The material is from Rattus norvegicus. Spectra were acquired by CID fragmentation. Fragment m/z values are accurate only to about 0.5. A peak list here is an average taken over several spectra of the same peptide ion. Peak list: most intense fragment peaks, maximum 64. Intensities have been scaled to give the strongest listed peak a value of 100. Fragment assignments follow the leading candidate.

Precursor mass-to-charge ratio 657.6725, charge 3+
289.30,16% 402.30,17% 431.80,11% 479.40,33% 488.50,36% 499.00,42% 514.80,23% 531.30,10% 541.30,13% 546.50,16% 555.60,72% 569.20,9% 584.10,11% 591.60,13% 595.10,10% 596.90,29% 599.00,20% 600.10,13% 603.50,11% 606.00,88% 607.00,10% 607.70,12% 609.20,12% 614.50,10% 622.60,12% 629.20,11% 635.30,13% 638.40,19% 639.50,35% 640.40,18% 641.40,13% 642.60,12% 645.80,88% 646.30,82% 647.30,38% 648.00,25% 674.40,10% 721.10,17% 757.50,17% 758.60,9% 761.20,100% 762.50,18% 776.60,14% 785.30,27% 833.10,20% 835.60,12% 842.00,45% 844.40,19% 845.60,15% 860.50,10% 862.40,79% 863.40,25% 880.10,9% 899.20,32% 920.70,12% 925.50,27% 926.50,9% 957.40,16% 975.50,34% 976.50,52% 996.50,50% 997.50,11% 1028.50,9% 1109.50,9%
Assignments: 289.30 is y2, 402.30 is y3, 531.30 is y4, 646.30 is y5, 761.20 is y6, 862.40 is y7, 431.80 is y7²⁺, 975.50 is y8, 488.50 is y8²⁺, 607.70 is y11²⁺, 541.30 is b5, 757.50 is b7, 925.50 is b9, 996.50 is b10, 499.00 is b10²⁺, 555.60 is b11²⁺, 606.00 is b12²⁺, 721.10 is b14²⁺, 785.30 is b15²⁺, 842.00 is b16²⁺, 899.20 is b17²⁺, 546.50 is b11-H2O²⁺, 596.90 is b12-H2O²⁺, 833.10 is b16-H2O²⁺, 844.40 is y15²⁺ or y7-H2O, 647.30 is y5 13C, 758.60 is b7 13C, 863.40 is y7 13C, 926.50 is b9 13C, 997.50 is b10 13C
Sequence: LGIEKTDPAALTDDEINR
Certainty: 99%
Modified residues: none
Elemental formula: C83H139N23O32
Matched intensity: 62%
Cleavages seen: 11 of 17
Residues whose order the peaks leave open: L1-K5, T6-D7, P8-A9